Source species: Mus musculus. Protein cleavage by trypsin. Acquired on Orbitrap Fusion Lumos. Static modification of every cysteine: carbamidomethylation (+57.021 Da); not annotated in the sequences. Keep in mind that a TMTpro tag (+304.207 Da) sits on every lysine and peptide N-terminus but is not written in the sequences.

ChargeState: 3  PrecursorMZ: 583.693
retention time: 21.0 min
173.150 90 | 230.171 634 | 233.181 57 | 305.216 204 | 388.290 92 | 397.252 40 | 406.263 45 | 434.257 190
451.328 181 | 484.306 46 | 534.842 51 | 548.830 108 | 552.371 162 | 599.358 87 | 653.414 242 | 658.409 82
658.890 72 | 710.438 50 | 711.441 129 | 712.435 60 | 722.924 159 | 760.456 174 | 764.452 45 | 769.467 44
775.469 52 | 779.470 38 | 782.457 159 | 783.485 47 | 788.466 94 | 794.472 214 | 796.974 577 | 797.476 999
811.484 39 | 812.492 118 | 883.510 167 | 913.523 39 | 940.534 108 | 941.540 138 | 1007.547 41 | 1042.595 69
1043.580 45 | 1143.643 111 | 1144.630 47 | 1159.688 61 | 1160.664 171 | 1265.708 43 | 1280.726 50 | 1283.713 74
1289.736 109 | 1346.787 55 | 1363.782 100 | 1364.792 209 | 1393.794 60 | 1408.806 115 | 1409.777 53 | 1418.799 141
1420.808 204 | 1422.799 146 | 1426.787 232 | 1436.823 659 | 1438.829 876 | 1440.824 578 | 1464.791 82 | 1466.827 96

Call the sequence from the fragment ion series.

The precursor at m/z 583.693, charge 3+, has a neutral mass of 1748.057 Da.

Take water plus a proton (19.018) as the start and read the y series from the C-terminus:
y1 451.328: +432.310 = K(+304.21)
y2 552.371: +101.043 = T
y3 653.414: +101.043 = T
y4 782.457: +129.043 = E
y5 883.510: +101.053 = T
MH+ minus the last y ion: 865.55 = possibly E + K(+304.21), after taking off the terminal +304.21 (order not shown)

From these steps alone: [865.55]TETTK.

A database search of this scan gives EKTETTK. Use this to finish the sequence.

Gap 865.55 -> [+304.2071]-EK[+304.2071] (865.552)
The whole peptide comes to 1748.050 Da, against 1748.057 measured.

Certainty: 0.99
Labelled peaks: 451.328 [y1+], 552.371 [y2+], 653.414 [y3+], 782.457 [y4+], 883.510 [y5+], 658.409 [y6++], 434.257 [b1+], 484.306 [b3++], 548.830 [b4++], 599.358 [b5++], 764.452 [y4-H2O+], 1280.726 [b6-H2O+], 406.263 [a1+], 305.216 [whole tag]